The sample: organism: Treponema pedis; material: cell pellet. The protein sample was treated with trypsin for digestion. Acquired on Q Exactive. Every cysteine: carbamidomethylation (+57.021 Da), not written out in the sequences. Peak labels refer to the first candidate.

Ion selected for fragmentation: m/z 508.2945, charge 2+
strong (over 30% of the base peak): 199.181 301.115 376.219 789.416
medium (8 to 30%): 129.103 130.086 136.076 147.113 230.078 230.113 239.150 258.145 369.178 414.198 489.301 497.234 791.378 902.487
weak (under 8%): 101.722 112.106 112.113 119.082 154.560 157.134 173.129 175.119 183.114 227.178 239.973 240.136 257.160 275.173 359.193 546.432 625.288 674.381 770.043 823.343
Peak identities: {"147.113": "y1 +K", "275.173": "y2 +Q", "376.219": "y3 +T", "489.301": "y4 +I", "674.381": "y6 +NA", "789.416": "y7 +D", "902.487": "y8 +I", "227.178": "b2 +II", "129.103": "y1-H2O", "130.086": "y1-NH3", "257.160": "y2-H2O", "258.145": "y2-NH3", "359.193": "y3-NH3", "199.181": "a2", "230.078": "int. DN", "230.113": "int. TQ", "301.115": "int. DNA", "414.198": "int. IDNA"}
Best hit: IIDNAITQK, confident, 99%
Precursor error: +3.4 ppm | Bonds covered: 7 of 8 | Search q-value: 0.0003 | From protein: DNA polymerase I (polA, S6A494) | Protein positions: 354-362 | Order not shown by the fragments: N4-A5